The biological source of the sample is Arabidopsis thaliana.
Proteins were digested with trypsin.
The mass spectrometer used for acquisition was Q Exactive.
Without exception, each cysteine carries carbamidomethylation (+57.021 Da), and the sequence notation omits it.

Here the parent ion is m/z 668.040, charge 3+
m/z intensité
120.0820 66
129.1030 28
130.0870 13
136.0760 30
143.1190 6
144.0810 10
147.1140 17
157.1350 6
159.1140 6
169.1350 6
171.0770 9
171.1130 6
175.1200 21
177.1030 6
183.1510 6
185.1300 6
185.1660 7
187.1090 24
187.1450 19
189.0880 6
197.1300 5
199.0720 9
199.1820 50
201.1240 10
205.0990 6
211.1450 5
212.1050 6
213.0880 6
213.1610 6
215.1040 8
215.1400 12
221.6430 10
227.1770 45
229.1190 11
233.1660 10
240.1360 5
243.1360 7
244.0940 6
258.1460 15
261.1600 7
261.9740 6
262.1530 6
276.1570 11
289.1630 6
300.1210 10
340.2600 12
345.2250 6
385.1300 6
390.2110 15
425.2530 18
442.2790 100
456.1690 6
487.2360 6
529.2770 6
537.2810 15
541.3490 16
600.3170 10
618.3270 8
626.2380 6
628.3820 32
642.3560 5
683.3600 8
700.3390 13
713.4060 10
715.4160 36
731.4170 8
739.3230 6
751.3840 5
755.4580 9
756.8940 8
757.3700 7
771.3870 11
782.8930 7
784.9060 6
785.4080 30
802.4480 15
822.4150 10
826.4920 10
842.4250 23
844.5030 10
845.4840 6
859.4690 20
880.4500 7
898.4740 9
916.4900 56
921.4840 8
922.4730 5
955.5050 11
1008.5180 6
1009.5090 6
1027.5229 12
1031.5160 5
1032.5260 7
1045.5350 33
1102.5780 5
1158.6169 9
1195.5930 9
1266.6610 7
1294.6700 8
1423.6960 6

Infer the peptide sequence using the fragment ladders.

The precursor sits at m/z 668.040 with charge 3+, so the neutral mass is 2001.098 Da.

y series read C-terminus first; origin at water plus a proton (19.018):
y1 175.1200: +156.1022 = R
y3 345.2250: +170.1050 = possibly A + V, or G + L/I
y4 442.2790: +97.0540 = P
y5 541.3490: +99.0700 = V
y6 628.3820: +87.0330 = S
y7 715.4160: +87.0340 = S
y8 802.4480: +87.0320 = S
y9 859.4690: +57.0210 = G
y10 916.4900: +57.0210 = G
y11 1045.5350: +129.0450 = E
y12 1158.6169: +113.0819 = L/I
Intact peptide (MH+) less the final y ion: 843.49 = a gap of unknown composition

From a start of one proton (1.007), the b ions read from the N-terminal end:
b2 227.1770: +226.1697 = a mass that would fit L/I + L/I
b3 340.2600: +113.0830 = L/I
b(n) 844.5030: +504.2430 = a gap of unknown composition

Sequence with mass gaps: (226.1697 Da)L(504.2430 Da)LEGGSSSVP(170.1050 Da)R. L is written for L/I.

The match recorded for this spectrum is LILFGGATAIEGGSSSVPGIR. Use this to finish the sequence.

226.1697 Da is LI, whose residues add up to 226.168.
504.2430 Da is FGGATA, whose residues add up to 504.233.
170.1050 Da is GI, whose residues add up to 170.106.
Calculated mass 2001.089 Da; observed 2001.098 Da.

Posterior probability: 99%
Identified fragments: 442.2790 (y4); 120.0820 (F immonium); 916.4900 (y10); 199.1820 (a2); 227.1770 (b2); 715.4160 (y7); 1045.5350 (y11); 628.3820 (y6); 187.1090 (internal SV); 175.1200 (y1); 859.4690 (y9); 425.2530 (y4-NH3); 541.3490 (y5); 802.4480 (y8); 1027.5229 (y11-H2O); 340.2600 (b3); 215.1400 (internal IE-CO); 844.5030 (b9); 233.1660 (internal LF-CO); 826.4920 (b9-H2O); 221.6430 (y4²⁺); 1158.6169 (y12); 898.4740 (y10-H2O); 261.1600 (internal LF); 243.1360 (internal IE); 159.1140 (internal SV-CO); 177.1030 (internal FG-CO); 244.0940 (internal EGG); 185.1300 (internal AI); 345.2250 (y3); 171.1130 (internal GI); 169.1350 (internal VP-CO); 205.0990 (internal FG); 157.1350 (internal AI-CO); 143.1190 (internal GI-CO); 197.1300 (internal VP)